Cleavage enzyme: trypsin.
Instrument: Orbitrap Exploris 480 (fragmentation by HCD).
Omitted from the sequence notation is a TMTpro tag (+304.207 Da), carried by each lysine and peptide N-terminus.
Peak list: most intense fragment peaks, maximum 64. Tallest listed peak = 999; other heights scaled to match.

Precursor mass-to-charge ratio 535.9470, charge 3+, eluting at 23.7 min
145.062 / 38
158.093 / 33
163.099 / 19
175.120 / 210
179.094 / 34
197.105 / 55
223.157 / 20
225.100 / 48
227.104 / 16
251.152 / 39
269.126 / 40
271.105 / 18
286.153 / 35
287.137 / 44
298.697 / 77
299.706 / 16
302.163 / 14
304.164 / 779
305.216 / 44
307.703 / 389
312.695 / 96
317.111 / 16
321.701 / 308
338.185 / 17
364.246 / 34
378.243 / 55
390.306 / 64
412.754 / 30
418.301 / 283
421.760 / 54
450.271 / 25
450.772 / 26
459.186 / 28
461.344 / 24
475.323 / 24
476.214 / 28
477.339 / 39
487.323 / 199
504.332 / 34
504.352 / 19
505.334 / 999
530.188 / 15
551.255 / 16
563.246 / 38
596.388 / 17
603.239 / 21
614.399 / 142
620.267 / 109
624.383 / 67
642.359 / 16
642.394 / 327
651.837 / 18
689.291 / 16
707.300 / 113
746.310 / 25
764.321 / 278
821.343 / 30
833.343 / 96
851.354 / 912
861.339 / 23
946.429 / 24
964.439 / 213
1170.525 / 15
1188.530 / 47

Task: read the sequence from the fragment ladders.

The 3+ precursor ion, m/z 535.9470, has neutral mass 1604.819 Da.

y series | from C-terminus | start H2O + H+ (19.018):
y1 175.120: +156.102 = R
y2 304.164: +129.044 = E
y4 476.214: +172.050 = perhaps D + G (order unknown)
y5 563.246: +87.032 = S
y6 620.267: +57.021 = G
y7 707.300: +87.033 = S
y8 764.321: +57.021 = G
y9 851.354: +87.033 = S
y10 964.439: +113.085 = L/I
y12 1188.530: +224.091 = perhaps H + S (order unknown)
Last y -> MH+ (whole peptide): 417.30 = L/I with the terminal +304.21

Take a proton (1.007) as the start and read the b series from the N-terminus:
b1 418.301: +417.294 = L/I with the terminal +304.21
b2 505.334: +87.033 = S
b3 642.394: +137.060 = H

These steps get as far as LSHLSGSGS[gap 172.050]ER, leaving the gaps open. Read L as L or I.

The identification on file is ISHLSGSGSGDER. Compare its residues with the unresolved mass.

- GD: calculated 172.048, observed 172.050
Whole peptide: calculated 1604.808 Da, measured 1604.819.

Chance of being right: 99%
Fragment ions: 145.062 int SG, 158.093 y1-NH3+, 175.120 y1+, 197.105 int SH-CO, 223.157 int HL-CO, 225.100 int SH, 251.152 int HL, 286.153 y2-H2O+, 287.137 y2-NH3+, 304.164 y2+, 305.216 intact tag, 312.695 b3-H2O++, 317.111 int GSGD, 321.701 b3++, 338.185 int SHL, 378.243 b4++, 390.306 a1+, 412.754 b5-H2O++, 418.301 b1+, 421.760 b5++, 450.271 b6++, 450.772 b6++ iso1, 459.186 y4-NH3+, 476.214 y4+, 477.339 a2+, 487.323 b2-H2O+, 505.334 b2+, 551.255 y11++, 563.246 y5+, 603.239 y6-NH3+, 614.399 a3+, 620.267 y6+, 624.383 b3-H2O+, 642.394 b3+, 651.837 b11++, 689.291 y7-H2O+, 707.300 y7+, 746.310 y8-H2O+, 764.321 y8+, 833.343 y9-H2O+, 851.354 y9+, 946.429 y10-H2O+, 964.439 y10+, 1170.525 y12-H2O+, 1188.530 y12+